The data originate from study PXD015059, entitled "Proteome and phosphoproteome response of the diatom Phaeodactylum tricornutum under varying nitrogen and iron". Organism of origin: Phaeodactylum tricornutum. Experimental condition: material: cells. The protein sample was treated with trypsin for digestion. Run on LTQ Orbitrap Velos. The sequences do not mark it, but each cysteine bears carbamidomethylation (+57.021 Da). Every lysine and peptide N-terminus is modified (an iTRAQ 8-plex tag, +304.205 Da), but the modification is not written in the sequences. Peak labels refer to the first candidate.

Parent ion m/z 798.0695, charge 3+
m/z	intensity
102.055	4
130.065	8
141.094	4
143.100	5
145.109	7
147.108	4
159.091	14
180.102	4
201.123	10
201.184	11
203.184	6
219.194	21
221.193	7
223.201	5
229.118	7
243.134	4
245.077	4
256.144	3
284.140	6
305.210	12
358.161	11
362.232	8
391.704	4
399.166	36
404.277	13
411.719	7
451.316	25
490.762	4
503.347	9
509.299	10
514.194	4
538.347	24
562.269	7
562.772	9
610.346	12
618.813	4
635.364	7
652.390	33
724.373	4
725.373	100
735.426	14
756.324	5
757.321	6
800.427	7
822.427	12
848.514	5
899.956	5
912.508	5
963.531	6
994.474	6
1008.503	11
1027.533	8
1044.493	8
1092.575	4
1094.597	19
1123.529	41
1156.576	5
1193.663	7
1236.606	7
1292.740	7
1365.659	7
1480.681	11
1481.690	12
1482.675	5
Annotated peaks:
mz,ion
451.316,y1+ +K
538.347,y2+ +S
652.390,y3+ +N
912.508,y5+ +LM[Oxidation]
1027.533,y6+ +D
1156.576,y7+ +E
362.232,b1+ +G
509.299,b2+ +F
610.346,b3+ +T
725.373,b4+ +D
822.427,b5+ +P
1008.503,b6+ +W
1123.529,b7+ +D
1236.606,b8+ +L
1365.659,b9+ +E
1480.681,b10+ +D
635.364,y3-NH3+
735.426,y4-CH4SO+
391.704,y4-NH3++
848.514,y5-CH4SO+
963.531,y6-CH4SO+
1092.575,y7-CH4SO+
201.123,int DL-CO
229.118,int DL
243.134,int LE
245.077,int ED
256.144,int PW-CO
284.140,int PW
358.161,int DLE
399.166,int DPW
514.194,int DPWD
102.055,immonium E
159.091,immonium W
305.210,intact tag
1481.690,b10+ M+1
Candidate: GFTDPWDLEDLM[Oxidation]NSK
Posterior probability: 0.99
Mods: oxidation on M12
Molecular formula: C92[13C]14H162N24[15N]2O34S
Theoretical neutral mass: 2391.1878 Da
Precursor mass error: -0.5 ppm
Intensity explained: 70%
Bond coverage: 13 of 14
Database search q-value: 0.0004
Protein: Small ribosomal subunit protein mS29 (PTTT1_LOCUS7219, A0A8J9WZL6)
Organism: Phaeodactylum tricornutum
Observed mass: 2391.187 Da
Order taken from the database: L11-M12